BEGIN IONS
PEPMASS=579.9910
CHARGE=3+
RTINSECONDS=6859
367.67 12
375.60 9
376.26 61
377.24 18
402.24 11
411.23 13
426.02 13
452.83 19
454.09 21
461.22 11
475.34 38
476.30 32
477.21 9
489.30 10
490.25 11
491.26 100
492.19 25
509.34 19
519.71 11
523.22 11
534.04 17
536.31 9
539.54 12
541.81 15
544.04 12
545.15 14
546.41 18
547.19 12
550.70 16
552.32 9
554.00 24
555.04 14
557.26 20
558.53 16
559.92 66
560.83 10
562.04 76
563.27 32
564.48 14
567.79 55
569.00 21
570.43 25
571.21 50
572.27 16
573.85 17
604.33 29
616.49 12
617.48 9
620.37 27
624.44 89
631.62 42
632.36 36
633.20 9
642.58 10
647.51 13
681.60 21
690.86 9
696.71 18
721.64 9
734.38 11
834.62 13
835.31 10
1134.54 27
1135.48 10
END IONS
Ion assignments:
y2 491.26
b12++ 624.44
y8++ 559.92
y1 376.26
b11++ 567.79
y3 604.33
b11 1134.54
b6 620.37
y2 13C 492.19
y7++ 509.34
y6++ 452.83
y1 13C 377.24
y9++ 616.49
y5++ 402.24
b11 13C 1135.48
Sequence: STGNFLTLTQAIDK[TMT6plex] [99%]
Modified residues: a TMT 6/10/11-plex tag on K14 | Monoisotopic mass: 1736.9512 Da | Explained intensity: 39% | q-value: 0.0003 | Protein match: Leucine--tRNA ligase, cytoplasmic (LARS1, Q9P2J5) | Position in protein: 720-733 | Organism: Homo sapiens | Neutral mass: 1736.951 Da

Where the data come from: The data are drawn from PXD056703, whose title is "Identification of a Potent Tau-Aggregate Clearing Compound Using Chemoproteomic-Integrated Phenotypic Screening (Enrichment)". The sample under study is from Homo sapiens. The sample was digested using trypsin. Setup: Orbitrap Fusion Lumos, CID. Low-resolution MS/MS; allow 0.5 m/z on fragment masses.